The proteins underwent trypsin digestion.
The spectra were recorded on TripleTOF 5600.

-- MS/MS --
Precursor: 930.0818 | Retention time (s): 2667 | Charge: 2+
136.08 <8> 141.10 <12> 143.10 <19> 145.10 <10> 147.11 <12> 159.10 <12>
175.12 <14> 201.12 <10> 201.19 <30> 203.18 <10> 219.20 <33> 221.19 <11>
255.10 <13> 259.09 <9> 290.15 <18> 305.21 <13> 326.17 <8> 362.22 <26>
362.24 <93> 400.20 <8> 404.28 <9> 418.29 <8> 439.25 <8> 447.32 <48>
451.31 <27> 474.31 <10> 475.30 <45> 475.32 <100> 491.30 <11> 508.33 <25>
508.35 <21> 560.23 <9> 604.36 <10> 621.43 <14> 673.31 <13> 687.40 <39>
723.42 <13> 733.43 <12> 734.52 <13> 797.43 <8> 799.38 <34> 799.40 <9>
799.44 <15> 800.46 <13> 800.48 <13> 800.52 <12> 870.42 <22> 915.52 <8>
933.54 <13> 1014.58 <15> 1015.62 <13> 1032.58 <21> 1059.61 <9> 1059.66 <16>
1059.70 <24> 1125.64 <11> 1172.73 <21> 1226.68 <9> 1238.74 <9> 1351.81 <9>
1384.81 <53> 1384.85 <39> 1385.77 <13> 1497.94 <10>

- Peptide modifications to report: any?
  Yes, it carries an iTRAQ 8-plex tag on the N-terminus and an iTRAQ 8-plex tag on K12.

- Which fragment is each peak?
  - 475.32: b2
- 362.24: b1
- 447.32: a2
- 1384.85: y10
- 687.40: b4
- 451.31: y1
- 508.33: y2
- 1059.66: y7
- 621.43: y3
- 734.52: y4
- 305.21: cleaved tag
- 800.48: b5
- 1125.64: b8
- 1497.94: y11
- 1351.81: b10
- 1238.74: b9
- 439.25: int IPDL
- 326.17: int IPD

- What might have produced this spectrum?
  (+304.21)-GIPDLPVELLGK(+304.21) (confidence 0.99)

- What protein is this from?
  allene-oxide cyclase (Ahy_B05g076496, A0A444Z3D7), residues 171 to 182.